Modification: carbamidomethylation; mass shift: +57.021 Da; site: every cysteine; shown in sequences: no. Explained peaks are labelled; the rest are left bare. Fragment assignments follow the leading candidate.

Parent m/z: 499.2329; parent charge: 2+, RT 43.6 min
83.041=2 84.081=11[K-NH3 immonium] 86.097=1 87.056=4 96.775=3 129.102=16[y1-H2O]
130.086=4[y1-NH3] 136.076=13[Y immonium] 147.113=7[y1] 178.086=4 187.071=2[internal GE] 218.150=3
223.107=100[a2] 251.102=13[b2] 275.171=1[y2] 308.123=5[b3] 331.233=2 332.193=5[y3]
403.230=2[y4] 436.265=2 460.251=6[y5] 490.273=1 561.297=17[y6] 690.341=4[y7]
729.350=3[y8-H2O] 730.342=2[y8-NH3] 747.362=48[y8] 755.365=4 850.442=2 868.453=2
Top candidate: SYGETGAGQK (confidence 99%)
Mods: none
Molecular formula: C41H64N12O17
Error: +0.0 ppm
Share of listed intensity explained: 90%
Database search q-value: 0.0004
Precursor neutral mass: 996.451 Da

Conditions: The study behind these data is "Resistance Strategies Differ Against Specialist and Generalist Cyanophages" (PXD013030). Conditions of this sample: organism: Synechococcus; treatment: cyanophage infection. Protease used: trypsin. Instrument: Q Exactive; fragmentation: HCD.